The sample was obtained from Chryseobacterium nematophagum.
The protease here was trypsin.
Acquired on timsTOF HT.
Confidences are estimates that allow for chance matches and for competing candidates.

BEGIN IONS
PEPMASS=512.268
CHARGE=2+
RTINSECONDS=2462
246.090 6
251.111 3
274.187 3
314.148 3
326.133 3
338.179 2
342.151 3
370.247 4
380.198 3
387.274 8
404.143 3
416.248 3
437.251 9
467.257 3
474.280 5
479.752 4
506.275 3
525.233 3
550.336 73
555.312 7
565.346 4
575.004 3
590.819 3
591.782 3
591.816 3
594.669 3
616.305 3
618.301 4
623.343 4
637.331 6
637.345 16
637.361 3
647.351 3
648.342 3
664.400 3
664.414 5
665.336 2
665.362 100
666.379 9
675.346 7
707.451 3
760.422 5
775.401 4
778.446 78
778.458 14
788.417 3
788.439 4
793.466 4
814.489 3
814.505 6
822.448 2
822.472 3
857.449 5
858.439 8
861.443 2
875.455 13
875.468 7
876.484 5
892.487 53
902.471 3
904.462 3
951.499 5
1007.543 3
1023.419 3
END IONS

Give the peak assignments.
y2 274.19
y3 387.27
y4 550.34
y5 665.36
y6 778.45
y7 892.49
b2 246.09
y3-NH3 370.25
y5-H2O 647.35
y5-NH3 648.34
y7-NH3 875.47
b3-NH3 342.15

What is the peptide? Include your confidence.
MNIDYLVR
Estimated confidence: 99%

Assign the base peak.
Identity of m/z 665.362: y5 - the last 5 residues (DYLVR), charge 1+.